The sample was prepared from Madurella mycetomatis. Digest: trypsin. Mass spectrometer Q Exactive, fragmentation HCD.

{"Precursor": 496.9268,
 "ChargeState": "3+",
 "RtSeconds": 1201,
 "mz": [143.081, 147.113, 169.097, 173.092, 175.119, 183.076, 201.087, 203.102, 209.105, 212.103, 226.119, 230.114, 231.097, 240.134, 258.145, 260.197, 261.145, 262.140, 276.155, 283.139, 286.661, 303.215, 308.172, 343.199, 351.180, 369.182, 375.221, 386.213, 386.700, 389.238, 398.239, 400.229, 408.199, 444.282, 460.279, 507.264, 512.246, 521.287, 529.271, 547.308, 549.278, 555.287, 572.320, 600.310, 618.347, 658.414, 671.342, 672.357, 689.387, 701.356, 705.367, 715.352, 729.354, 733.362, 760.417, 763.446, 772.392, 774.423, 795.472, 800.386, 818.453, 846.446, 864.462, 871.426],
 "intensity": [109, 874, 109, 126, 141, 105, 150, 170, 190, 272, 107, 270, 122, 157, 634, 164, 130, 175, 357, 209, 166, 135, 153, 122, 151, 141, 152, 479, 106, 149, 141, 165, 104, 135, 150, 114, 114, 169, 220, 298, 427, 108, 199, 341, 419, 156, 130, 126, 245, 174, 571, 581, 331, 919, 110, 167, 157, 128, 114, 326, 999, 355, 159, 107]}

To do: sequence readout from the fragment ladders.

The precursor at m/z 496.9268 with charge 3+ has a neutral mass of 1487.759 Da.

Take water plus a proton (19.018) as the start and read the y series from the C-terminus:
y1 147.113: +128.095 = K
y2 276.155: +129.042 = E
y3 389.238: +113.083 = L/I
y4 460.279: +71.041 = A
y5 547.308: +87.029 = S
y6 618.347: +71.039 = A
y7 689.387: +71.040 = A
y8 760.417: +71.030 = A
Subtracting the last y ion from MH+: 728.35 = a stretch of undetermined residues

b ladder, starting at 1.007 for a proton, read from the N-terminus:
b? 400.229: +399.222 = a stretch of undetermined residues
b? 529.271: +129.042 = E
b? 600.310: +71.039 = A
b? 729.354: +129.044 = E
b? 800.386: +71.032 = A
b? 871.426: +71.040 = A

These steps get as far as <gap 399.222>EAEAAASALEK, leaving the gaps open. L stands for leucine or isoleucine, which have the same mass.

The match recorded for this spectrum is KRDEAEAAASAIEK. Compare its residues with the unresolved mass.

KRD weighs 399.223, for the gap of 399.222.
The peptide's calculated mass is 1487.758 Da.

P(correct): 99%
Matched peaks: {"147.113": "y1", "212.103": "internal AAS-18", "230.114": "internal AAS", "258.145": "y2-18", "276.155": "y2", "343.199": "internal ASAI", "389.238": "y3", "400.229": "b3", "460.279": "y4", "512.246": "b4-17", "529.271": "b4", "547.308": "y5", "600.310": "b5", "618.347": "y6", "672.357": "y7-17", "689.387": "y7", "701.356": "a6", "729.354": "b6", "760.417": "y8", "772.392": "a7", "800.386": "b7", "871.426": "b8"}
Probably co-isolated: AQHAVILDK, 2+, precursor 497.79. Ions: y2 262.140, y3 375.221, b4 408.199, b5 507.264, y6 658.414, y7 795.472